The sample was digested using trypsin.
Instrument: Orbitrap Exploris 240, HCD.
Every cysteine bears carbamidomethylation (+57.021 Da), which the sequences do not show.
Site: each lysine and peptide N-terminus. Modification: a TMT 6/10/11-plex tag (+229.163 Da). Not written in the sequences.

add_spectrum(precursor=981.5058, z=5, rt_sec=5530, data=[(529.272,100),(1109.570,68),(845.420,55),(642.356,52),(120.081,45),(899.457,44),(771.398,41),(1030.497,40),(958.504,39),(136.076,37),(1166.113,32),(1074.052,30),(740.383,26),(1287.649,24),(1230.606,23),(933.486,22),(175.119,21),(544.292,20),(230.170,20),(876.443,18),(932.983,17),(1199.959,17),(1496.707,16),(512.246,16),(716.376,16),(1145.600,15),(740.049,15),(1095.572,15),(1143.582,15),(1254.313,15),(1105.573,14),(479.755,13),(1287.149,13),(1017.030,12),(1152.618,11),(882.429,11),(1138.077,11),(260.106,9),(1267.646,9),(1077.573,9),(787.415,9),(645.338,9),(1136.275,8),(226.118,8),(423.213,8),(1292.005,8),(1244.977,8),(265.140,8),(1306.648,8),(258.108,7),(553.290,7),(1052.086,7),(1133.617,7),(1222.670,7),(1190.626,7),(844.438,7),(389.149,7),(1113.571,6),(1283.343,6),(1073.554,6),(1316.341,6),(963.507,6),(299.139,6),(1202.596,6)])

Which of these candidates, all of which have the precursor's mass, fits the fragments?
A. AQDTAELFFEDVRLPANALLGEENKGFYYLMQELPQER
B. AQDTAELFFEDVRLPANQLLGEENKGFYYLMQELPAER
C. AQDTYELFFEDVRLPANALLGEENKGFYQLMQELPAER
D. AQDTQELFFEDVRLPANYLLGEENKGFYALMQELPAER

AQDTAELFFEDVRLPANALLGEENKGFYYLMQELPQER, labeled A.

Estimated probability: 99%
What each peak is: 175.119 is y1, 529.272 is y4, 265.140 is y4^2+, 642.356 is y5, 771.398 is y6, 899.457 is y7, 1030.497 is y8, 1143.582 is y9, 1306.648 is y10, 1230.606 is y18^2+, 1287.149 is y19^2+, 544.292 is b3, 645.338 is b4, 716.376 is b5, 845.420 is b6, 958.504 is b7, 1105.573 is b8, 1496.707 is b11, 876.443 is b13^2+, 932.983 is b14^2+, 1017.030 is b16^2+, 1074.052 is b17^2+, 1109.570 is b18^2+, 1166.113 is b19^2+, 1077.573 is b25^3+, 1145.600 is b27^3+, 1199.959 is b28^3+, 1254.313 is b29^3+, 1292.005 is b30^3+, 512.246 is y4-17, 882.429 is y7-17, 226.118 is PQ internal, 258.108 is QE internal, 260.106 is MQ internal, 389.149 is MQE internal, 120.081 is imm F, 136.076 is imm Y, 230.170 is whole tag, 933.486 is b14^2+ isotope, 1287.649 is y19^2+ isotope